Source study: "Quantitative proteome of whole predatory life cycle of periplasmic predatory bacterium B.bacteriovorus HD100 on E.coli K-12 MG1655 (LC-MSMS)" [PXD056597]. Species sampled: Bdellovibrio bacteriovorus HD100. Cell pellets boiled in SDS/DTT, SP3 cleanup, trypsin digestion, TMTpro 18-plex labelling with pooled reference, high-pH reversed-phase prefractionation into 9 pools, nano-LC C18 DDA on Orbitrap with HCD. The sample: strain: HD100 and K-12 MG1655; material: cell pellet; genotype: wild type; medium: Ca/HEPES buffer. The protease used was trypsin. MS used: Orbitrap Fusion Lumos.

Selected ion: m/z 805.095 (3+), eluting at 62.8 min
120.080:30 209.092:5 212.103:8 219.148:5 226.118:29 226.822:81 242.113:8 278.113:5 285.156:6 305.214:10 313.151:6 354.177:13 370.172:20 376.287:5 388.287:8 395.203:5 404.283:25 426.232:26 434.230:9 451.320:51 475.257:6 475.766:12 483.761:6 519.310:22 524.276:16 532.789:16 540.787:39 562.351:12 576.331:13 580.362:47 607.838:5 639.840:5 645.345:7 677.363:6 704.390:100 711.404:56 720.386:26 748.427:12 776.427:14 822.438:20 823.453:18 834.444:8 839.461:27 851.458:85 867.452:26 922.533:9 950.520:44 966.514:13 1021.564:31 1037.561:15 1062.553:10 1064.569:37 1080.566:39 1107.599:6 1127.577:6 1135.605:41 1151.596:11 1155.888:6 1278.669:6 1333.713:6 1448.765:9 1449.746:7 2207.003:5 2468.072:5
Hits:
1) [TMTpro]-VDGQFVANPTP[Oxidation]QQMEK[TMTpro] [95%]
Chemical formula: C93[13C]14H171N23[15N]4O33S
Monoisotopic mass: 2412.2604 Da
Intensity explained: 62%
Backbone bonds with an ion: 13 of 15
From protein: Polyribonucleotide nucleotidyltransferase (pnp, Q6MMS2)
Observed mass: 2412.263 Da
Residues whose order the peaks leave open: P9-T10, P11-Q12
Matched peaks: 451.320 y(1) | 580.362 y(2) | 711.404 y(3) | 839.461 y(4) | 1080.566 y(6) | 540.787 y(6)++ | 1278.669 y(8) | 639.840 y(8)++ | 404.283 b(1) | 519.310 b(2) | 576.331 b(3) | 704.390 b(4) | 851.458 b(5) | 950.520 b(6) | 1021.564 b(7) | 1135.605 b(8) | 1333.713 b(10) | 562.351 y(2)-H2O | 822.438 y(4)-NH3 | 475.257 y(5)-H2O++ | 1062.553 y(6)-H2O | 376.287 a(1) | 922.533 a(6) | 212.103 int(NP) | 242.113 int(P[Oxidation]Q) | 285.156 int(VAN) | 313.151 int(NPT) | 370.172 int(P[Oxidation]QQ) | 120.080 F immonium | 305.214 intact tag